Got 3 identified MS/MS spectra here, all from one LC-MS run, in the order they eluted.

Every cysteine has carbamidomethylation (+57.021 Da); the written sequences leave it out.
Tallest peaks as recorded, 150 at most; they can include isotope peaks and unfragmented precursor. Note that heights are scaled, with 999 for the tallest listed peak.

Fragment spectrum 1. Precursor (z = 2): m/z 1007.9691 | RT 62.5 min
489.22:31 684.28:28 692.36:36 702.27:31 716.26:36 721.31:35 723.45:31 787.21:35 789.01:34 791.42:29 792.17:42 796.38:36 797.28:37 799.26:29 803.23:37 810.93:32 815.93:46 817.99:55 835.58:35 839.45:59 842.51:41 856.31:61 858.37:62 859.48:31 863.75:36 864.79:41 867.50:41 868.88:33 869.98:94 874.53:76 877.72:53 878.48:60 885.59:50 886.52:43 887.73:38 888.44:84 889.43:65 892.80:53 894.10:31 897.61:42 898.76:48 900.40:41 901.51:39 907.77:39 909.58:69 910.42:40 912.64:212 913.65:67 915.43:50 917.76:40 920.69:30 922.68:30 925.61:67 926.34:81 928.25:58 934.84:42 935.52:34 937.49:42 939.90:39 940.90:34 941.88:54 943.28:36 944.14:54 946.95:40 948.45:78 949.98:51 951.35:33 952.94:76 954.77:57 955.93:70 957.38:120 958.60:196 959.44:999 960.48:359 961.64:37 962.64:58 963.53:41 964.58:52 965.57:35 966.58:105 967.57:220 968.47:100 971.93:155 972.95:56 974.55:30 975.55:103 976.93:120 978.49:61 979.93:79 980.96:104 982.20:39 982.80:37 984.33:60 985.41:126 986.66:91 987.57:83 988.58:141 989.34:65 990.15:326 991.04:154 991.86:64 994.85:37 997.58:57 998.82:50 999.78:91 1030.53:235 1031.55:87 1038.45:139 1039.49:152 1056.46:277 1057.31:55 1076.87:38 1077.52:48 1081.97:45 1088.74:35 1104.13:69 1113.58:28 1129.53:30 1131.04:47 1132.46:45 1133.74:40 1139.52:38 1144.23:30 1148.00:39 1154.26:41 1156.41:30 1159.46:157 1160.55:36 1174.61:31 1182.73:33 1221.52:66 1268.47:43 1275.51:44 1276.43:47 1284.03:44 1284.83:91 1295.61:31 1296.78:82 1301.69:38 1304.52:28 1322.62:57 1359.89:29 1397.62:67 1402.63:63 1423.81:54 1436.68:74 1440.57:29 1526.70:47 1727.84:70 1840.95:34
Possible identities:
- FLCGTNYEAPPFENSIR: 99%
Formula: C90H131N23O28S
Calculated mass: 2013.9255 Da
Mass error: -0.9 ppm
Cleavages seen: 7 of 16
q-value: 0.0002
Assigned peaks:
ion	m/z
y8	959.44
y8 iso1	960.48
b9	1056.46
y9	1030.53
y10	1159.46
b9-NH3	1039.49
b9-H2O	1038.45
b8	985.41
a8	957.38
precursor-NH3++	999.78
y9 iso1	1031.55
y12	1436.68
b12	1397.62
b7	856.31
y11	1322.62
b9 iso1	1057.31
b13	1526.70
y10 iso1	1160.55
y4	489.22

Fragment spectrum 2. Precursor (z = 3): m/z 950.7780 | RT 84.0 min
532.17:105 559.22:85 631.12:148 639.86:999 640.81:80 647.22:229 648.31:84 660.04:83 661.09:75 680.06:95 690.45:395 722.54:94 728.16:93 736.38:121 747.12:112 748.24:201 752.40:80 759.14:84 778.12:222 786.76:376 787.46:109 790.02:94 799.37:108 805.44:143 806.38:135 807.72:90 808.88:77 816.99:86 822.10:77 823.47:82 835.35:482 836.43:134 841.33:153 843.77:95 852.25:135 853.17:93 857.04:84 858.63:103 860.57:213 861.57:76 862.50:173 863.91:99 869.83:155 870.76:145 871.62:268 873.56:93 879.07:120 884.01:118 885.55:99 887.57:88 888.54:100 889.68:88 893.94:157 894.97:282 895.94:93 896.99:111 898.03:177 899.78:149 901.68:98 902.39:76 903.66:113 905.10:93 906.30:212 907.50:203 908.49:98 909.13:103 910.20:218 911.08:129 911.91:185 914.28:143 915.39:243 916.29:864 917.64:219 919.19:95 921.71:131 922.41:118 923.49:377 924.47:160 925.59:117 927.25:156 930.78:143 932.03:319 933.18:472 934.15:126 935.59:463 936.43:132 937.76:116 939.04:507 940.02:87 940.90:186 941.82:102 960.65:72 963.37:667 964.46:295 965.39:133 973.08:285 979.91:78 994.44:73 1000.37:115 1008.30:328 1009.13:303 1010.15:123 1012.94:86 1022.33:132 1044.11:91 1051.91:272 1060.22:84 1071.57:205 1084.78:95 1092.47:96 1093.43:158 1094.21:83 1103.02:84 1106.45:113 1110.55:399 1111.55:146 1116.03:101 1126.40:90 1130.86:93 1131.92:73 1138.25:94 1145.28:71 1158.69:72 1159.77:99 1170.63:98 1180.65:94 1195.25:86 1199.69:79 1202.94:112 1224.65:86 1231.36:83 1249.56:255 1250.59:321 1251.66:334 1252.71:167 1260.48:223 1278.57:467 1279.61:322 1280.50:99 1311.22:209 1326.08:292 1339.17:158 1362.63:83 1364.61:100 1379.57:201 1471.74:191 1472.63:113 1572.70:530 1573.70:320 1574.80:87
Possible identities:
- VTMDDFVNGLHEITPAFGASTDDLER: 99%
Formula: C123H188N32O44S
Calculated mass: 2849.3178 Da
Mass error: -2.0 ppm
Cleavages seen: 14 of 25
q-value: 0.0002
Assigned peaks:
ion	m/z
y12++	639.86
y9	963.37
b14	1572.70
y7	835.35
y12	1278.57
b17-H2O++	935.59
y10	1110.55
y13++	690.45
b14++	786.76
b19++	1008.30
y12 iso1	1279.61
b14 iso1	1573.70
y9 iso1	964.46
b18++	973.08
y5	647.22
y8	906.30
y20++	1071.57
y6	748.24
y13	1379.57
b13	1471.74
y10 iso1	1111.55
y7 iso1	836.43
b13++	736.38
b8	922.41
b13 iso1	1472.63
y14++	747.12
y4	532.17
b10	1092.47
y5 iso1	648.31
y21++	1145.28

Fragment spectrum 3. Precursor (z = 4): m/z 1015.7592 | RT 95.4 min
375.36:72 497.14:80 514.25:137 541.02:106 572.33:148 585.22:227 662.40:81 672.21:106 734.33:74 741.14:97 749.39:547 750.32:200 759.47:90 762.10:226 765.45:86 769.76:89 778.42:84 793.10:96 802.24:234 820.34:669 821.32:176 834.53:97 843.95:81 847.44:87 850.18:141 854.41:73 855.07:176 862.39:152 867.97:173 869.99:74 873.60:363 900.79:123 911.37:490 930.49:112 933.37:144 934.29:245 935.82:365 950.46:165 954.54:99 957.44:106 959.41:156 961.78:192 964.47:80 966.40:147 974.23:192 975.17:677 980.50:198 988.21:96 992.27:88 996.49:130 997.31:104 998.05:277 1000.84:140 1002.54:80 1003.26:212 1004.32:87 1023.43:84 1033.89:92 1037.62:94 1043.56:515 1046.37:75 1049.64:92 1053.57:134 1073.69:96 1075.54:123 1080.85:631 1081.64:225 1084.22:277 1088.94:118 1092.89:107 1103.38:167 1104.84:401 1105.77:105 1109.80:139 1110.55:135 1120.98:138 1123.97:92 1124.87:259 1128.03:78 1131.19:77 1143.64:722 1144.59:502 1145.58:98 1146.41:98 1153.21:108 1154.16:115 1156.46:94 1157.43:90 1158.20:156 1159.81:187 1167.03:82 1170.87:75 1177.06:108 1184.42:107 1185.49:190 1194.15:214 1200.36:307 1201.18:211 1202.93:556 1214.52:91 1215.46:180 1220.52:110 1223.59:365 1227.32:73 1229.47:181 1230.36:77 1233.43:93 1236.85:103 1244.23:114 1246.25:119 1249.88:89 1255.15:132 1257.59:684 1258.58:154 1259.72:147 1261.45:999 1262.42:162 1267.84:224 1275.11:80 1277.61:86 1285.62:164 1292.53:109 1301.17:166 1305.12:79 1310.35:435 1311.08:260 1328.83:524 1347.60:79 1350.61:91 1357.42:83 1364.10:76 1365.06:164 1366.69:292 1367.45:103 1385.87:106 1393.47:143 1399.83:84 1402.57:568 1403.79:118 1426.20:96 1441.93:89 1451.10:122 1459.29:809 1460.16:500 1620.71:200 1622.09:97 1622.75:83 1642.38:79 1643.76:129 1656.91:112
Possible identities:
- AELAEASSNPETFLLDALHSSGYSGALANPLIASEASISR: 90%
Formula: C176H279N47O63
Calculated mass: 4059.0073 Da
Mass error: +0.1 ppm
Cleavages seen: 20 of 39
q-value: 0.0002
Assigned peaks:
ion	m/z
b29++	1459.29
y11	1143.64
y12	1257.59
y8	820.34
b28++	1402.57
b23++	1202.93
y7	749.39
y13	1328.83
y11 iso1	1144.59
b26++	1310.35
b9	873.60
b12	1200.36
b27++	1366.69
b6	585.22
b12 iso1	1201.18
y7 iso1	750.32
b32++	1620.71
y8 iso1	821.32
y12 iso1	1258.58
y9	933.37
b22++	1120.98
b5	514.25
b24++	1246.25
y25++	1244.23
y17	1656.91
b7	672.21
b8	759.47
y14	1441.93
y27++	1357.42
y6	662.40
b13	1347.60
y32-H2O++	1642.38
y10	1046.37

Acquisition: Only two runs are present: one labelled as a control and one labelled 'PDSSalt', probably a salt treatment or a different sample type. The peptides result from digestion with trypsin. Fragmentation | CID. MS2 resolution: low (0.5 m/z tolerance).